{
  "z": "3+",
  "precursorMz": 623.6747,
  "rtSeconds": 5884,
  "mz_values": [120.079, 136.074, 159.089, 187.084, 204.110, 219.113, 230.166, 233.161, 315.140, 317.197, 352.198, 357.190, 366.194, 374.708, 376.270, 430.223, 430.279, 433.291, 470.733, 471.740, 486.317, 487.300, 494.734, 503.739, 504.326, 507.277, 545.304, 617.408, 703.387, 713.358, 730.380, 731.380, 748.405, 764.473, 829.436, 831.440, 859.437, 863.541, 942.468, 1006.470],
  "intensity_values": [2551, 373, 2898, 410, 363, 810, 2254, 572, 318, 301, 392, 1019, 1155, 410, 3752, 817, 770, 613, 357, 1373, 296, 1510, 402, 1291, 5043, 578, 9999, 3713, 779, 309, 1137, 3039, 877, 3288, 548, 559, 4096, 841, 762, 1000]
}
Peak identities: y1 at 376.270, y2 at 504.326, y3 at 617.408, y4 at 764.473, y5 at 863.541, b1 at 317.197, b2 at 430.279, b3 at 545.304, b4 at 731.380, b5 at 859.437, b6 at 1006.470, y2-H2O at 486.317, y2-NH3 at 487.300, b6-CH4SO at 942.468, a4 at 703.387, a5 at 831.440, WQ internal at 315.140, immonium F at 120.079, immonium W at 159.089, intact tag at 230.166
Leading candidate: (tmt)-SLDWQM(ox)VFLQK(tmt), 0.99
Theoretical neutral mass: 1868.0272 Da; Explained intensity: 78%; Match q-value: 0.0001; Source protein: Beta-adrenergic receptor kinase 1 (Grk2, Q99MK8); Location: 455-465; Taxon: Mus musculus; Stretches of unproven order: none

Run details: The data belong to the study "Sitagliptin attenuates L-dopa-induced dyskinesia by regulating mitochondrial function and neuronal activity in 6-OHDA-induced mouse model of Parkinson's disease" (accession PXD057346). Organism: Mus musculus. Recorded for this sample: run type: fraction series; material: striatum; mixed conditions: vehicle + L-dopa and sitagliptin + L-dopa; fraction: fraction 01. Protein digestion was performed with trypsin. Precursors were fragmented using HCD; instrument: Orbitrap Exploris 240.